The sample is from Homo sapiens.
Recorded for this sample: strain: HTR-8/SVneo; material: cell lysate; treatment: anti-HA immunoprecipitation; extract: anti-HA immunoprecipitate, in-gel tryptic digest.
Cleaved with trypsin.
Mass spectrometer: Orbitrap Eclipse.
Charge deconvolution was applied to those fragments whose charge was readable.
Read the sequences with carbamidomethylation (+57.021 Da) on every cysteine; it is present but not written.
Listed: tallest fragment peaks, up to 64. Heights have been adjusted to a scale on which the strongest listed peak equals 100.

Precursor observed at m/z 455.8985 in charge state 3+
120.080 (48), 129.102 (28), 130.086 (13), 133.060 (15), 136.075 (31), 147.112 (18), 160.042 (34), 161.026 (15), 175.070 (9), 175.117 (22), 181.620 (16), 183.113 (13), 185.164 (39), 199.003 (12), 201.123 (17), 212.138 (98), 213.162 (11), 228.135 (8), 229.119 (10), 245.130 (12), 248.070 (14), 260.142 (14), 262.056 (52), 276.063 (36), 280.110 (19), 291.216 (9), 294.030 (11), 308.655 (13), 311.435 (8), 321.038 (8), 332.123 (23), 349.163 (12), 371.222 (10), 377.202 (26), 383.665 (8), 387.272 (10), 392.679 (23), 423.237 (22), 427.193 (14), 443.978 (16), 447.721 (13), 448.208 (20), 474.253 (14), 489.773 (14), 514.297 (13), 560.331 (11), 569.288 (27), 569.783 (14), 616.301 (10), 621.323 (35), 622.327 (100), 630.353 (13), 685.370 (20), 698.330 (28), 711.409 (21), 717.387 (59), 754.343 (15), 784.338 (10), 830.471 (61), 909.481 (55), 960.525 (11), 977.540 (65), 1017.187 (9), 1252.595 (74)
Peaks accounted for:
y(1) +K 147.112
y(3) +TE 377.202
y(4) +P 474.253
y(5) +R 630.353
y(6) +S 717.387
y(7) +I 830.471
y(8) +F 977.540
y(9)++ +C 569.288
y(10) +D 1252.595
b(2) +ID 229.119
y(1)-H2O 129.102
y(1)-NH3 130.086
a(2) 201.123
Imm-F 120.080
Match: IDCFISRPTEK
Estimated confidence: very strong
Lower-ranked matches: n/a
Formula: C59H96N16O19S
Precursor error: -1.6 ppm
Cleavages seen: 9 of 10
Protein: Gap junction gamma-1 protein (GJC1, P36383)
Location: 218-228
Neutral mass: 1364.674 Da
Stretches of unproven order: T9-E10